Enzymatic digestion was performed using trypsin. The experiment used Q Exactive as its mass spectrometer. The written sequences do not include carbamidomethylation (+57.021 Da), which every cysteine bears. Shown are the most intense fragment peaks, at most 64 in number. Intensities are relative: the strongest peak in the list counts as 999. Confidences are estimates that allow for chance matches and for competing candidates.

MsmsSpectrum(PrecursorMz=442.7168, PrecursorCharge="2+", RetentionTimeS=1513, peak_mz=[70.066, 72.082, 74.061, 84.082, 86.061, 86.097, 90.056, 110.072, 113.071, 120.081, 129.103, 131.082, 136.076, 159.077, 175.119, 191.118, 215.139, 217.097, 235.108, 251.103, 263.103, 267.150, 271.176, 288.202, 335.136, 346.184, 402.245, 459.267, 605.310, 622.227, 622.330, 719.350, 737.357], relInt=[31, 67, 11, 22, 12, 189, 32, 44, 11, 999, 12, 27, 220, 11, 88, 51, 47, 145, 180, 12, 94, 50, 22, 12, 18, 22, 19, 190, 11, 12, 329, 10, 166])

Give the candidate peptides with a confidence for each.
FDYGNLR
Certainty: secure, 99%

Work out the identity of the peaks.
175.119: y1, 288.202: y2, 402.245: y3, 459.267: y4, 622.330: y5, 737.357: y6, 263.103: b2, 271.176: y2-NH3, 605.310: y5-NH3, 719.350: y6-H2O, 235.108: a2, 335.136: int YGN, 86.097: imm L/I, 120.081: imm F, 136.076: imm Y

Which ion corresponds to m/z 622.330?
Peak at m/z 622.330, assigned y5: the last 5 residues (YGNLR), charge 1+.